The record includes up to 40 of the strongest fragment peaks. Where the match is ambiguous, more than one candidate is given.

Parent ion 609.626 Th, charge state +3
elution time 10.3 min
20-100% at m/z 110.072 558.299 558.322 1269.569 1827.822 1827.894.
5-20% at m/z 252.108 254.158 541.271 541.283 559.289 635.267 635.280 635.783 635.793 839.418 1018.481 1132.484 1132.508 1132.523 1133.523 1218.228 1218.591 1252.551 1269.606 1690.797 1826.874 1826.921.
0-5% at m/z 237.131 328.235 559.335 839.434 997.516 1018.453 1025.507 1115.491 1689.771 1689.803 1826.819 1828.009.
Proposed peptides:
* HNTRTTQWEDPRTQG, 90%
Mods: none
Share of listed intensity explained: 49%
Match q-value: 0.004
Organism: Homo sapiens
Residues the ladder does not order: T3-Q7, E9-D10, P11-G15
Annotated peaks: 110.072 is Imm-H, 252.108 is b2, 541.271 is y5-NH3, 558.299 is y5, 635.280 is b10^2+, 635.783 is b10^2+ isotope, 839.418 is b7, 1025.507 is b8, 1252.551 is b10-NH3, 1269.569 is b10, 1689.803 is y14, 1690.797 is y14 isotope, 1826.874 is p

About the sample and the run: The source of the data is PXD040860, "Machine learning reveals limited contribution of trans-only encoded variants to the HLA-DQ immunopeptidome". In terms of species, the sample is from Homo sapiens. Recorded for this sample: run type: fraction series; strain: IHW09084; material: HLA-homozygous B lymphoblastoid cells; medium: RPMI with 15% fetal bovine serum and sodium pyruvate; extract: HLA-DQ-bound peptides (SPVL3 antibody affinity eluate); fraction: RP-HPLC fraction 16. No protease step here; the peptides were measured undigested. The data come from TripleTOF 5600.